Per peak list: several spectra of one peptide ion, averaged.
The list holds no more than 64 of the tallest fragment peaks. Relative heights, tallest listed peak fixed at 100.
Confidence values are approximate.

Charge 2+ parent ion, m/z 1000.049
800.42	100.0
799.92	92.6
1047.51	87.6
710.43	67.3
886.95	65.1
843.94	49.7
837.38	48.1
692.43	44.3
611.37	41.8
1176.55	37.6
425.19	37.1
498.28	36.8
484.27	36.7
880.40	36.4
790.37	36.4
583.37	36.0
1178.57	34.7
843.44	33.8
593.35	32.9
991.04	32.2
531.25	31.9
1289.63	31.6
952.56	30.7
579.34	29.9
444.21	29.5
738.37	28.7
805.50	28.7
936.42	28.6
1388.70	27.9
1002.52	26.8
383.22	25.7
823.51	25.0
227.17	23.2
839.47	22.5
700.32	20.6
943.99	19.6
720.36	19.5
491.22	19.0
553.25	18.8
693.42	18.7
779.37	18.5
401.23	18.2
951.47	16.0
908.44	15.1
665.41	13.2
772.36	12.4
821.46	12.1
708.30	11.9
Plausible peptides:
1. LLSSPIVLEPLHFQYDK | confident
Matched intensity: 69% | Bond coverage: 12 of 16 | Order not fixed by the main ion series: P10-L11, Y15-K17
Fragment annotation: y3 at 425.19 | y4 at 553.25 | y5 at 700.32 | y6 at 837.38 | y8 at 1047.51 | y9 at 1176.55 | y10 at 1289.63 | y11 at 1388.70 | y13++ at 799.92 | y14++ at 843.44 | y15++ at 886.95 | b2 at 227.17 | b4 at 401.23 | b5 at 498.28 | b6 at 611.37 | b7 at 710.43 | b8 at 823.51 | b9 at 952.56 | b4-H2O at 383.22 | b6-H2O at 593.35 | b7-H2O at 692.43 | b8-H2O at 805.50 | a6 at 583.37 | parent-H2O++ at 991.04 | b7-H2O iso1 at 693.42 | y13++ iso1 at 800.42 | y14++ iso1 at 843.94

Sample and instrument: Source organism: Zea mays. Ion dissociation was performed by CID.